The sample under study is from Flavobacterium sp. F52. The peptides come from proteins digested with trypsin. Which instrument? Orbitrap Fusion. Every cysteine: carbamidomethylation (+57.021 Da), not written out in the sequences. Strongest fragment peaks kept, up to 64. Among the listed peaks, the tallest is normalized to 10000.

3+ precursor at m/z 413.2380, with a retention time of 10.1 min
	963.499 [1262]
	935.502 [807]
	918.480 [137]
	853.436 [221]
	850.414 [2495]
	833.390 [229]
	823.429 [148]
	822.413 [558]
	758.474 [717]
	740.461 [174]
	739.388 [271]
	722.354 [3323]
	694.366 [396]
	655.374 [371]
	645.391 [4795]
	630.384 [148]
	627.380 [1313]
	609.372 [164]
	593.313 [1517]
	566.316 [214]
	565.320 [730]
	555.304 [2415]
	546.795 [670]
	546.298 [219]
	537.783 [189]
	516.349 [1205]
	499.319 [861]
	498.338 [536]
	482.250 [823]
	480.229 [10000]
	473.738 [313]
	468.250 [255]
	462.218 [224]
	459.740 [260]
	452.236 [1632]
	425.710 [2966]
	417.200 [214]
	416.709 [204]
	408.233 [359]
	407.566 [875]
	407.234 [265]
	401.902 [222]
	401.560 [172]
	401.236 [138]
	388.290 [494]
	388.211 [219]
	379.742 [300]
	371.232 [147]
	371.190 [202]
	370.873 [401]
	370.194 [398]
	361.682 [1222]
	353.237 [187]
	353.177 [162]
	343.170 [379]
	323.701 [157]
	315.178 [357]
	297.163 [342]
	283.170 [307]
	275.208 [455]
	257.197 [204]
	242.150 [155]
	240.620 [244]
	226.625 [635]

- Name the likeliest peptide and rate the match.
  GREHIEQLKK (prob. 0.99)

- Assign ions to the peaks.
    240.620 b(4)++
  242.150 int(QL)
  257.197 y(2)-H2O
  275.208 y(2)
  297.163 b(5)++
  315.178 a(3)
  343.170 b(3)
  361.682 b(6)++
  371.190 int(IEQ)
  371.232 y(6)-NH3++
  379.742 y(6)++
  388.290 y(3)
  407.234 precursor-H2O+++
  407.566 precursor-NH3+++
  416.709 b(7)-H2O++
  417.200 b(7)-NH3++
  425.710 b(7)++
  452.236 a(4)
  462.218 b(4)-H2O
  473.738 b(8)-NH3++
  480.229 b(4)
  482.250 b(8)++
  498.338 y(4)-H2O
  499.319 y(4)-NH3
  516.349 y(4)
  537.783 b(9)-NH3++
  546.298 b(9)++
  565.320 a(5)
  593.313 b(5)
  627.380 y(5)-H2O
  645.391 y(5)
  722.354 b(6)
  740.461 y(6)-H2O
  758.474 y(6)
  833.390 b(7)-NH3
  850.414 b(7)
  935.502 a(8)
  963.499 b(8)

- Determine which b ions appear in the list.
  b3, b4, b5, b6, b7, b8 and b9.

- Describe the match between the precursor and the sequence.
  Expected m/z 413.2386; deviation -1.4 ppm.

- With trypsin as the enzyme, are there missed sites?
  After R2 and K9; 2 in total.